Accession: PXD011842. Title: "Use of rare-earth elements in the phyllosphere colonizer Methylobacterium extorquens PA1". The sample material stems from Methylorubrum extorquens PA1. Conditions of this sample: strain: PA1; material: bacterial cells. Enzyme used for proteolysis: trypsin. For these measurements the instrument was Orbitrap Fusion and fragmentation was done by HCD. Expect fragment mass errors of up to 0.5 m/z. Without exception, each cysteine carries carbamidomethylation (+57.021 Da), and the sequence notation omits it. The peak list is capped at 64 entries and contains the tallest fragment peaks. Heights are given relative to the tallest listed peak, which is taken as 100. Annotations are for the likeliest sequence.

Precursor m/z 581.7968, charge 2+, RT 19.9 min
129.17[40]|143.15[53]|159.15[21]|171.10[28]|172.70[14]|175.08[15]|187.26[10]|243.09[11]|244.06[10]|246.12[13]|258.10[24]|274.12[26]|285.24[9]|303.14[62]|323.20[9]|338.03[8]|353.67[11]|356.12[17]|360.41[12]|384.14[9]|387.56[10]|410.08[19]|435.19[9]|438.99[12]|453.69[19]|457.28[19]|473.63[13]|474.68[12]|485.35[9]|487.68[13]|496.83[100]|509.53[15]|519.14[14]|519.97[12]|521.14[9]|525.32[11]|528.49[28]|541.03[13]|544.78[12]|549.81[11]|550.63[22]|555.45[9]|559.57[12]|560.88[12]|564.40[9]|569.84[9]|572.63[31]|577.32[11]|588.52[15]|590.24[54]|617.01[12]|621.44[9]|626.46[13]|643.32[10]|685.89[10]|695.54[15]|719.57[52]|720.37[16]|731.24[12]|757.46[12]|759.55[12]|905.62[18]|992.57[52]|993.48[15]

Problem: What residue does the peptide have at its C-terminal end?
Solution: It is arginine (R).

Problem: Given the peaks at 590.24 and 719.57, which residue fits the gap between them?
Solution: Between the peaks lies a gap of 129.33, matching glutamate (E), for which the residue mass is 129.04.

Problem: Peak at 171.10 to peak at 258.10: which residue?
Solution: The two peaks differ by 87.00; this matches serine (S), residue mass 87.03.

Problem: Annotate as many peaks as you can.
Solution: 496.83: y8^2+, 303.14: y2, 590.24: y5, 143.15: a2, 992.57: y8, 719.57: y6, 572.63: precursor-H2O^2+, 171.10: b2, 258.10: b3, 159.15: imm(W), 905.62: y7, 993.48: y8 isotope, 175.08: y1, 519.14: y4, 360.41: y6^2+, 285.24: y2-H2O

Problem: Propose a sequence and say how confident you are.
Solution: AVSWEATDKR
Conf.: high
Competing matches: none in contention